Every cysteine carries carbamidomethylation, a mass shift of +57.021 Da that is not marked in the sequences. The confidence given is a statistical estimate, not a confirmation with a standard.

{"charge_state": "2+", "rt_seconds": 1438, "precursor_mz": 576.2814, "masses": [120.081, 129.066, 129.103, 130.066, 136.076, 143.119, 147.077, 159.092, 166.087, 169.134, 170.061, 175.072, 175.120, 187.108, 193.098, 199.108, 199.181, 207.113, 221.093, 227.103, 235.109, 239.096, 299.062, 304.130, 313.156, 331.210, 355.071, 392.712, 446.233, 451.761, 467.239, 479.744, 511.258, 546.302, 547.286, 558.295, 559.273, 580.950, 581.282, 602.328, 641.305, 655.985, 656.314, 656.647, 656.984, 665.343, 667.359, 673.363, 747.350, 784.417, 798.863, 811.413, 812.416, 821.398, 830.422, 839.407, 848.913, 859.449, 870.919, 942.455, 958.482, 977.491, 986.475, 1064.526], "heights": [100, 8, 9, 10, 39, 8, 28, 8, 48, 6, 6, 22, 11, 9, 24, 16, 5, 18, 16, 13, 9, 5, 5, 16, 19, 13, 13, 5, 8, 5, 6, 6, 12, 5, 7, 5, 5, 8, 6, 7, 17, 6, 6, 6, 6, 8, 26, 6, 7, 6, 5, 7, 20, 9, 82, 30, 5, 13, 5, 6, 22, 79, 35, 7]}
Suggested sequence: SSFYRPTFF
ID confidence: 0.99
Competing matches: -
Mods: none | Chemical formula: C57H74N12O14 | Backbone bonds with an ion: 7 of 8 | Precursor neutral mass: 1150.548 Da
Fragment assignments:
- 120.081: immonium F
- 136.076: immonium Y
- 147.077: a2+
- 166.087: y1+
- 175.072: b2+
- 199.108: int PT
- 207.113: int SF-CO
- 235.109: int SF
- 304.130: b3-H2O+
- 313.156: y2+
- 467.239: int FYR
- 511.258: y4+
- 641.305: b5+
- 667.359: y5+
- 811.413: a7+
- 812.416: y6-H2O+
- 821.398: b7-H2O+
- 830.422: y6+
- 839.407: b7+
- 958.482: a8+
- 977.491: y7+
- 986.475: b8+
- 1064.526: y8+

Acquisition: Proteolysis: trypsin. The peptide ions were fragmented by HCD; the mass spectrometer was Orbitrap Fusion Lumos.